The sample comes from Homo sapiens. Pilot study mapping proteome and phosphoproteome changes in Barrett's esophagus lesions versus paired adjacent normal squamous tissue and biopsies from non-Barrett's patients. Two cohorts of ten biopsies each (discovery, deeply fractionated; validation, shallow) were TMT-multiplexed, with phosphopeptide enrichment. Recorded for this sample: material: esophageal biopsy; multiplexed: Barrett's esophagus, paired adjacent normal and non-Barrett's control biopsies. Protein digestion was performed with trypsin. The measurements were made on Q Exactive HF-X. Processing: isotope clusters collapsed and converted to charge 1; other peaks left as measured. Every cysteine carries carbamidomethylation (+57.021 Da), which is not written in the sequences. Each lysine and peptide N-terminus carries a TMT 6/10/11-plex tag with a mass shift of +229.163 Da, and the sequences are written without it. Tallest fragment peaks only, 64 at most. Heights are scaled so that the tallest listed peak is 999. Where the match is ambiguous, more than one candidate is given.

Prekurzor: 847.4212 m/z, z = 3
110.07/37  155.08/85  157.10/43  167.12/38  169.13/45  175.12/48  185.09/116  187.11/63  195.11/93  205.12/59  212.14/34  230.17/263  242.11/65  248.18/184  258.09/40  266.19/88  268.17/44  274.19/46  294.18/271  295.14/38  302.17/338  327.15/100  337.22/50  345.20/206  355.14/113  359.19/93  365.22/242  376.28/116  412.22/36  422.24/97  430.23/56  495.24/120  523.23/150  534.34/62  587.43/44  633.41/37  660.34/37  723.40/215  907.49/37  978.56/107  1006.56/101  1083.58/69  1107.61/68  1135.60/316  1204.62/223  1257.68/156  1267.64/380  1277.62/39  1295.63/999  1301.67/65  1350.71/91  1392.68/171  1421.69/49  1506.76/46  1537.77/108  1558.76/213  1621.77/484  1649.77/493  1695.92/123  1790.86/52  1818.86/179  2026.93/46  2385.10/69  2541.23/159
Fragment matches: 205.12 y2 +SV, 302.17 y3 +P, 359.19 y4 +G, 430.23 y5 +A, 723.40 y8 +PPV, 587.43 b1 +K, 907.49 b3 +CC, 1006.56 b4 +V, 1135.60 b5 +E, 1295.63 b6 +C, 1392.68 b7 +P, 1649.77 b9 +PC, 187.11 y2-H2O, 412.22 y5-H2O, 1277.62 b6-H2O, 978.56 a4, 1107.61 a5, 1267.64 a6, 1621.77 a9, 242.11 int(GPS), 268.17 int(PVA), 294.18 int(PPV), 355.14 int(CPP), 365.22 int(APPV), 422.24 int(PPVAG), 523.23 int(PPCPA), 230.17 tag ion
Shortlist: {"KCCVECPPCPAPPVAGPSV": "99%"}
Mods: only the fixed ones; Cleavages seen: 12 of 18; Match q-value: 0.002; Organism: Homo sapiens; Precursor neutral mass: 2539.242 Da; Residues the ladder does not order: P8-C9, P10-A11, P12-V14, S18-V19